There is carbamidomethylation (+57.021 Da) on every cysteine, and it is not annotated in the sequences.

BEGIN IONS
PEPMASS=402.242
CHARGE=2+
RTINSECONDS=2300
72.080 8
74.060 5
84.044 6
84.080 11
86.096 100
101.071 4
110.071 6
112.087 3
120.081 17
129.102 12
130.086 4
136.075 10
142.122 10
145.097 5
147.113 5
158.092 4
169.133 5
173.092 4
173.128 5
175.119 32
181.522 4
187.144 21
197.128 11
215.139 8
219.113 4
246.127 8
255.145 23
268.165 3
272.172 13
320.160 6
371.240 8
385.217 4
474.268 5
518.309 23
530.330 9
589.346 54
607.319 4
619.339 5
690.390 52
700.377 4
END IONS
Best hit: ITAFVPR [99%]
PTMs: none
Formula: C38H62N10O9
Cleavages seen: 6 of 6
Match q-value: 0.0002
Order taken from the database: none
Matched peaks:
imm L/I 86.096
y_5 589.346
y_6 690.390
y_1 175.119
y_4 518.309
y_2-NH3 255.145
a_2 187.144
imm F 120.081
y_2 272.172
b_2-H2O 197.128
imm V 72.080
b_2 215.139
y_3 371.240
internal TAF 320.160
imm T 74.060
internal TA-CO 145.097
internal TA 173.092
internal AF 219.113
y_1-NH3 158.092
b_3-H2O 268.165
imm R-NH3 112.087

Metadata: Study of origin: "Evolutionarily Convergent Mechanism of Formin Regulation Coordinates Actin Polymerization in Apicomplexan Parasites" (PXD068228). Species: Toxoplasma gondii ME49. The sample: strain: ME49; extract: in-gel tryptic digest. enzyme=trypsin. Analysis was carried out on Orbitrap Eclipse.